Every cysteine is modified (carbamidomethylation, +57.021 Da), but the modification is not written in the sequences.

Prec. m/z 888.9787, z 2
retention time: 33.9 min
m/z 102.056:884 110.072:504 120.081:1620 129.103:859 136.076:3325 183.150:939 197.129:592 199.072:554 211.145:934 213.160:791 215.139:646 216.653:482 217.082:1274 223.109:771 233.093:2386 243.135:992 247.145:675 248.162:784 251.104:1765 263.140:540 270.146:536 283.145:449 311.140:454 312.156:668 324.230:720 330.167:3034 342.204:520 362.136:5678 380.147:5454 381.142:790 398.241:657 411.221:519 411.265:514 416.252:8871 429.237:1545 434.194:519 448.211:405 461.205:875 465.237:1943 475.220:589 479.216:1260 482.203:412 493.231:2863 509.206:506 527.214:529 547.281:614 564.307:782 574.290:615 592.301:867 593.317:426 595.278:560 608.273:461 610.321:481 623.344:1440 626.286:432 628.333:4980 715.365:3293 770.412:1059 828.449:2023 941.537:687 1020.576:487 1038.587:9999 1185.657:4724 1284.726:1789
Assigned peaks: y2 at 248.162; y4 at 416.252; y6 at 628.333; y7 at 715.365; y8 at 828.449; y9 at 941.537; y10 at 1038.587; y11 at 1185.657; y12 at 1284.726; b2 at 251.104; b3 at 380.147; b4 at 493.231; b5 at 592.301; y1-H2O at 129.103; y4-H2O at 398.241; y6-H2O at 610.321; y10-H2O at 1020.576; b2-H2O at 233.093; b3-H2O at 362.136; b4-H2O at 475.220; b5-H2O at 574.290; a2 at 223.109; a4 at 465.237; a5 at 564.307; int(PI-CO) at 183.150; int(SE-H2O) at 199.072; int(PI) at 211.145; int(IV) at 213.160; int(EI-CO) at 215.139; int(SE) at 217.082; int(EI) at 243.135; int(VF) at 247.145; int(PAT) at 270.146; int(SEI-H2O) at 312.156; int(PIL) at 324.230; int(SEI) at 330.167; int(EIV) at 342.204; int(PILS) at 411.265; int(SEIV) at 429.237; int(PILSPD) at 623.344; immonium E at 102.056; immonium F at 120.081; immonium Y at 136.076
First choice: YSEIVFPILSPDPATK
Reliability: confident, 99%
Precursor error: +4.7 ppm
Explained intensity: 87%
Bond coverage: 11 of 15
Observed mass: 1775.943 Da

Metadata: Species: Zea mays. The sample: strain: Qingnong-11; material: young leaves; time: four-leaf stage; setting: greenhouse, 25 °C; extract: anti-malonyllysine antibody enrichment of tryptic peptides. Digest: trypsin. Tandem mass spectra were obtained on Q Exactive Plus by means of HCD fragmentation.